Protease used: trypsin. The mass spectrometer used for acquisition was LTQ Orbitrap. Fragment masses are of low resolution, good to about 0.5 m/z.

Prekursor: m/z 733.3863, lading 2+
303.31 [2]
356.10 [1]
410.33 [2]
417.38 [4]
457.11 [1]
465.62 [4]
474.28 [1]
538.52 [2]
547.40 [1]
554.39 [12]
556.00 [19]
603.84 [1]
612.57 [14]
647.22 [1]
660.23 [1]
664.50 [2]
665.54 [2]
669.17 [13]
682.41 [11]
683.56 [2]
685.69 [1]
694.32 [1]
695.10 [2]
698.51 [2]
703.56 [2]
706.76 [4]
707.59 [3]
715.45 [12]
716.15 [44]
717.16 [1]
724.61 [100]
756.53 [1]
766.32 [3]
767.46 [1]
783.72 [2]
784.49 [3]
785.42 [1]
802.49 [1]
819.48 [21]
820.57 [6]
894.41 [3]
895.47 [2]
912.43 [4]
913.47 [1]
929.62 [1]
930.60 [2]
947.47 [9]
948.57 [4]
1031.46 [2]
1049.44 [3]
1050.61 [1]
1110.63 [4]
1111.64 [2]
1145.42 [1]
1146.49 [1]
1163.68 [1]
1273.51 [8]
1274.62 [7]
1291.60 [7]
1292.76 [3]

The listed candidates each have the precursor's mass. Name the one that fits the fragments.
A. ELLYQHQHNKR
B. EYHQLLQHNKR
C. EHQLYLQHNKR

A
b and y ions matched: 20 for A, 11 for B and 11 for C.

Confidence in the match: 99%
Annotation:
mz,ion
303.31,y2
417.38,y3
554.39,y4
556.00,y8^2
612.57,y9^2
665.54,y5-NH3
669.17,y10^2
682.41,y5
683.56,y5+i
724.61,p-H2O^2
766.32,b6-H2O
784.49,b6
785.42,b6+i
819.48,y6
820.57,y6+i
894.41,b7-H2O
912.43,b7
913.47,b7+i
930.60,y7-NH3
947.47,y7
948.57,y7+i
1031.46,b8-H2O
1049.44,b8
1050.61,b8+i
1110.63,y8
1111.64,y8+i
1273.51,b10-H2O
1291.60,b10
1292.76,b10+i